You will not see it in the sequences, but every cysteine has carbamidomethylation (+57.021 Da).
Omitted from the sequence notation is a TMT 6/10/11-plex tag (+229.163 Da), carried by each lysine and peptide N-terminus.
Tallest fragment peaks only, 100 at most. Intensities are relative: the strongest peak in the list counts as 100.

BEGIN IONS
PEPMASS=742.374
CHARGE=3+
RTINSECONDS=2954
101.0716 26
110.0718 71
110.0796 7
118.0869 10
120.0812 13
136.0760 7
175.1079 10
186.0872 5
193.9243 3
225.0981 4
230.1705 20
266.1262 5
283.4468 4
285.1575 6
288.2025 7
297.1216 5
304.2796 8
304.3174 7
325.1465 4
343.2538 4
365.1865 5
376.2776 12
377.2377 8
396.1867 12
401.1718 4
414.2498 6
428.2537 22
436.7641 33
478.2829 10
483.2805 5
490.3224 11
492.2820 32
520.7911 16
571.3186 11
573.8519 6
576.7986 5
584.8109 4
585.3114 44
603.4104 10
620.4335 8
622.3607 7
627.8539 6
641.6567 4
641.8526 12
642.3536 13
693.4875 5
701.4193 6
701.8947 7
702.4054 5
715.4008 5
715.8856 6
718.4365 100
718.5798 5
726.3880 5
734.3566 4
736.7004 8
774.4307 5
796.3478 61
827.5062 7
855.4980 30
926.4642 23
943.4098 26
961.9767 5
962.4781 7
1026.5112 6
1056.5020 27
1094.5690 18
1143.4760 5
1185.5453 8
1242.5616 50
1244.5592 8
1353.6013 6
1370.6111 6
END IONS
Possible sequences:
1. FLLDHQGELFPSTDAQGV with a sodium ion in place of a proton (+21.982 Da); the site is not settled [strong]
Protein's organism: Rattus norvegicus
Measured neutral mass: 2224.100 Da
Fragment ions: y(1) = 118.0869, y(2) = 175.1079, y(8) = 796.3478, y(9) = 943.4098, y(10) = 1056.5020, y(11) = 1185.5453, y(12) = 1242.5616, y(13) = 1370.6111, b(1) = 377.2377, b(2) = 490.3224, b(3) = 603.4104, b(4) = 718.4365, b(5) = 855.4980, b(5)++ = 428.2537, b(6)++ = 492.2820, b(7)++ = 520.7911, b(8)++ = 585.3114, b(9)++ = 641.8526, b(10)++ = 715.4008, b(14)++ = 926.4642, b(15)++ = 961.9767, y(3)-H2O = 285.1575, y(13)-NH3 = 1353.6013, b(6)-H2O++ = 483.2805, b(8)-NH3++ = 576.7986, a(5) = 827.5062, parent-NH3+++ = 736.7004, int(QG) = 186.0872, int(HQ) = 266.1262, imm Q = 101.0716, imm H = 110.0718, imm F = 120.0812, cleaved tag = 230.1705, b(9)++ isotope = 642.3536, b(15)++ isotope = 962.4781

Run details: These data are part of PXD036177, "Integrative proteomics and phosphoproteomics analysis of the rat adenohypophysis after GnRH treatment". Species of origin: Rattus norvegicus. Sample conditions: material: adenohypophysis; multiplexed conditions: negative control and GnRH (gonadorelin) treated. Digestion enzyme: trypsin. MS2 spectra: HCD, acquired on Q Exactive HF.